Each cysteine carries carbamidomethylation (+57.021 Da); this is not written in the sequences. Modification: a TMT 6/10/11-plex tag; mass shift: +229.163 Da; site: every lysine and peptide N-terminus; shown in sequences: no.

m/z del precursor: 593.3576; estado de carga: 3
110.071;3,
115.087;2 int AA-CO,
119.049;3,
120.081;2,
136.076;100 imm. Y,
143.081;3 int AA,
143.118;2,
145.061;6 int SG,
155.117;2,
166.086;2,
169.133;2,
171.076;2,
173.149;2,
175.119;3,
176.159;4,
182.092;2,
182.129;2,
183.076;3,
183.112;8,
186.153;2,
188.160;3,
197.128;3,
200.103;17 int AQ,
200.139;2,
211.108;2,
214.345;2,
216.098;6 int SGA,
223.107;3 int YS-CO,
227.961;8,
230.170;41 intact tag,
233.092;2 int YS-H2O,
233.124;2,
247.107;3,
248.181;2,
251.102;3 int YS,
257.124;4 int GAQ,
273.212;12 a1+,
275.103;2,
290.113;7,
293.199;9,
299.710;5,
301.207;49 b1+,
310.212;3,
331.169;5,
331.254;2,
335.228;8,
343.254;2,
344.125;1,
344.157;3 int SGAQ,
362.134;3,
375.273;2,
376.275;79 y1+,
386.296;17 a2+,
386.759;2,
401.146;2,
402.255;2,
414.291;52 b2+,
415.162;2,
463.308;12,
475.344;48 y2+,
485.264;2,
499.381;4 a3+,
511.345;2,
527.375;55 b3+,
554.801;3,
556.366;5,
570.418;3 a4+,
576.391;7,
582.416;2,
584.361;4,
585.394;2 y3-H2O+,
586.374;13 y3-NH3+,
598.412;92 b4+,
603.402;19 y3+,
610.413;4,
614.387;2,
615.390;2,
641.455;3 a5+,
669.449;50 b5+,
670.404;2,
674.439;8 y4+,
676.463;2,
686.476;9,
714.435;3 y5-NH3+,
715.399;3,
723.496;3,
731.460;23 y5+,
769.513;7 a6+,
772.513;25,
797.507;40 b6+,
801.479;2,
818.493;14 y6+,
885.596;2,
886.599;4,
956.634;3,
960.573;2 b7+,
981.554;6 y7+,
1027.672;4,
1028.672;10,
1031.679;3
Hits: {"ALIAAQYSGAQVK": 0.99}
Formula: C75[13C]8H138N18[15N]2O22; Theoretical neutral mass: 1777.0504 Da; Mass error: +0.3 ppm; Backbone bonds with an ion: 12 of 12; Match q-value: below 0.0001; Protein match: Elongation factor 1-gamma (eEF1gamma, Q9NJH0); Location: 18-30; Taxon: Drosophila melanogaster; Observed mass: 1777.051 Da; Stretches of unproven order: none

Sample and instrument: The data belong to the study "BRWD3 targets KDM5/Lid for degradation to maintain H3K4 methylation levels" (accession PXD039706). The sample derives from Drosophila melanogaster. The sample: material: embryos; time: 18-24 h after egg laying; extract: anti-HA immunoprecipitation; mixed conditions: BRWD3-HA IP and Oregon-R control IP, 3 replicates each. Peptides were produced with trypsin as the protease. Instrument: Orbitrap Fusion; fragmentation: HCD.